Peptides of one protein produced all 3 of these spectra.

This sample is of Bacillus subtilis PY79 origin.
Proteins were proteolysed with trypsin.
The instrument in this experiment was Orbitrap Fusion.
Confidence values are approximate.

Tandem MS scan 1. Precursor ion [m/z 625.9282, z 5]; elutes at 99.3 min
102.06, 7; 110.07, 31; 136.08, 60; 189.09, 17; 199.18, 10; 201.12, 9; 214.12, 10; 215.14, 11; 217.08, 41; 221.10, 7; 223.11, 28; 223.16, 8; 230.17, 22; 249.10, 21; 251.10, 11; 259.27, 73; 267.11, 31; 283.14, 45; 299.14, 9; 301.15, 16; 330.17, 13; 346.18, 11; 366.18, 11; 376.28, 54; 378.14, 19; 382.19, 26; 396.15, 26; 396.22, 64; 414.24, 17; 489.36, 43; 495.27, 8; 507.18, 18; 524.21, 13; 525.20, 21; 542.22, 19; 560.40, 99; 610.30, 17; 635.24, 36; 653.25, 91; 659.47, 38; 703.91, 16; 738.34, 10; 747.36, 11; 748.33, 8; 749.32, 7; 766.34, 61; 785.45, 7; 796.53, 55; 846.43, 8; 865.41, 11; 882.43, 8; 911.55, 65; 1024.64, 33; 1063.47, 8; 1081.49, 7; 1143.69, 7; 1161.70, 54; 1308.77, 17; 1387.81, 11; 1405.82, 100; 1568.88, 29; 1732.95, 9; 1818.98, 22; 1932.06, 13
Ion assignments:
  376.28 y1
  489.36 y2
  560.40 y3
  659.47 y4
  796.53 y5
  911.55 y6
  1024.64 y7
  1161.70 y8
  1308.77 y9
  1405.82 y10
  1568.88 y11
  1818.98 y13
  1932.06 y14
  267.11 b2
  396.15 b3
  525.20 b4
  653.25 b5
  766.34 b6
  865.41 b7
  1081.49 b9
  1143.69 y8-H2O
  1387.81 y10-H2O
  249.10 b2-H2O
  378.14 b3-H2O
  507.18 b4-H2O
  635.24 b5-H2O
  748.33 b6-H2O
  1063.47 b9-H2O
  102.06 a1
  738.34 a6
  189.09 internal SE-CO
  201.12 internal LS
  217.08 internal SE
  223.11 internal SY-CO
  251.10 internal SY
  330.17 internal SEI
  366.18 internal HID
  382.19 internal PFH
  495.27 internal PFHI
  524.21 internal HEEQ
  610.30 internal PFHID
  747.36 internal PFHIDH
  110.07 immonium H
  136.08 immonium Y
  230.17 tag ion
Suggested sequence: EHEEQIVSEILSYYPFHIDHVALK(tmt)
Confidence: near certain, 99%

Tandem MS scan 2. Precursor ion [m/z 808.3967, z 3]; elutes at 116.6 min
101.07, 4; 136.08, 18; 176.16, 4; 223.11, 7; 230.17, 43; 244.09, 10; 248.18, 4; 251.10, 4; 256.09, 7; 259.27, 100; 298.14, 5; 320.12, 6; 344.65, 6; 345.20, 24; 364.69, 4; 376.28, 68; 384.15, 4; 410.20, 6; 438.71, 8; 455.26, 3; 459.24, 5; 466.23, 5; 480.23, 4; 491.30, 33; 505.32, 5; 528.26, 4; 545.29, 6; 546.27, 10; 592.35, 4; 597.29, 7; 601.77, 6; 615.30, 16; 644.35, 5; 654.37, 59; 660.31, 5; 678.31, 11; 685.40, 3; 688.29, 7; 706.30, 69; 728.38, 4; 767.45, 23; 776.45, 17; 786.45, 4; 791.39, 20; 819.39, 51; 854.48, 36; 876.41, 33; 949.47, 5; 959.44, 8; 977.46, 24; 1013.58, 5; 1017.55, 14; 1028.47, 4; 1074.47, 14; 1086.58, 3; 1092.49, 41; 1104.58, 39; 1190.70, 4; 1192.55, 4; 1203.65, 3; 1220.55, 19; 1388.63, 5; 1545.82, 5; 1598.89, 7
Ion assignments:
  376.28 y1
  491.30 y2
  654.37 y3
  767.45 y4
  854.48 y5
  1017.55 y6
  1104.58 y7
  1203.65 y8
  345.20 b1
  459.24 b3
  546.27 b4
  706.30 b5
  819.39 b6
  876.41 b7
  977.46 b8
  1092.49 b9
  1220.55 b10
  1086.58 y7-H2O
  528.26 b4-H2O
  688.29 b5-H2O
  959.44 b8-H2O
  1074.47 b9-H2O
  1388.63 b12-H2O
  678.31 a5
  791.39 a6
  949.47 a8
  1192.55 a10
  223.11 internal SY-CO
  244.09 internal DQ
  251.10 internal SY
  101.07 immonium Q
  136.08 immonium Y
  230.17 tag ion
Suggested sequence: (tmt)-N(deam)GGSC(cam)LGTDQVSYSLYDK(tmt)
Confidence: near certain, 99%

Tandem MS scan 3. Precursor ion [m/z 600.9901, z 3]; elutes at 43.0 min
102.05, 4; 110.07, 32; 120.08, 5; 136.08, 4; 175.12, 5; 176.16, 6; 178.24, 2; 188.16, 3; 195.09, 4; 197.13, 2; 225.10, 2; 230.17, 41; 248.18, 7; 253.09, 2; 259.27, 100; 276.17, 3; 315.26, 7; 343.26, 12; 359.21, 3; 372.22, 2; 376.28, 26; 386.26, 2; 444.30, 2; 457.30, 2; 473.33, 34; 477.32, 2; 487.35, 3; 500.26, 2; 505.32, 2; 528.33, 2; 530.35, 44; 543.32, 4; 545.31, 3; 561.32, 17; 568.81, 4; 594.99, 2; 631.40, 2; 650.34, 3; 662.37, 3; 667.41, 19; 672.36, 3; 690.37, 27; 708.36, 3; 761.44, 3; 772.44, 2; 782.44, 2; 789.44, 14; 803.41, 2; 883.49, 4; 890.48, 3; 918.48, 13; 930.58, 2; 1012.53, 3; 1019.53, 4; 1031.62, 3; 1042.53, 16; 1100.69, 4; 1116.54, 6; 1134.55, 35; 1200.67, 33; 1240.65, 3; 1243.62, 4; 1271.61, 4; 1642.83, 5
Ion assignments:
  376.28 y1
  473.33 y2
  530.35 y3
  667.41 y4
  782.44 y5
  883.49 y6
  1012.53 y7
  1240.65 y9
  343.26 b1
  561.32 b2
  690.37 b3
  789.44 b4
  918.48 b5
  1019.53 b6
  1134.55 b7
  1271.61 b8
  543.32 b2-H2O
  672.36 b3-H2O
  1116.54 b7-H2O
  315.26 a1
  662.37 a3
  761.44 a4
  890.48 a5
  1243.62 a8
  594.99 parent-H2O+++
  195.09 internal HG
  225.10 internal DH-CO
  253.09 internal DH
  102.05 immonium E
  110.07 immonium H
  230.17 tag ion
Suggested sequence: (tmt)-IW(diox)EVETDHGPK(tmt)
Confidence: very likely, 90%

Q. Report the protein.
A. Spore coat protein S (cotS, P46914).

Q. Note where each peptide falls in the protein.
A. EHEEQIVSEILSYYPFHIDHVALK (5-28), IWEVETDHGPK (36-46), NGGSCLGTDQVSYSLYDK (83-100).

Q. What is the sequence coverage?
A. Residues covered: 53; residues in the protein: 351; coverage: 15%.